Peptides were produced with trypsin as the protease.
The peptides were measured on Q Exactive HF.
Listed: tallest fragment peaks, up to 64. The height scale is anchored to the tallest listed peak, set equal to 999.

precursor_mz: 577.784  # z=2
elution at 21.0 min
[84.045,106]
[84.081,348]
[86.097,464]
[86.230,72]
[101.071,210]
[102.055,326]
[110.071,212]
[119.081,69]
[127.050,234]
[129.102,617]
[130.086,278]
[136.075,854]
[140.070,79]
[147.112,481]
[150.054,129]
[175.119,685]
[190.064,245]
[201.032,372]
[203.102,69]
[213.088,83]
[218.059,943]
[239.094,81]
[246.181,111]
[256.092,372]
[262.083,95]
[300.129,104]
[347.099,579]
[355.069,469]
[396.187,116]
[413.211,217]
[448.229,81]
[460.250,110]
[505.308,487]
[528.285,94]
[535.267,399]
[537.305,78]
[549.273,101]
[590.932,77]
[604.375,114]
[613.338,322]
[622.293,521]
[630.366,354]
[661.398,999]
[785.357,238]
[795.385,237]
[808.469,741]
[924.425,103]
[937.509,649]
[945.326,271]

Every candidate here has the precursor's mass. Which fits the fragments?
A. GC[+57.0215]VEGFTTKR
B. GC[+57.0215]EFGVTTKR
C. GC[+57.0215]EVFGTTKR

B, peptide GC[+57.0215]EFGVTTKR. For the b and y ions, the match counts are 5 for A, 9 for B and 7 for C.

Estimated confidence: 0.99
Peaks accounted for: 84.045 immonium E-H2O; 84.081 immonium K-NH3; 102.055 immonium E; 175.119 y1; 190.064 a2; 218.059 b2; 347.099 b3; 460.250 y8-H2O^2+; 505.308 y4; 549.273 y9^2+; 604.375 y5; 661.398 y6; 808.469 y7; 937.509 y8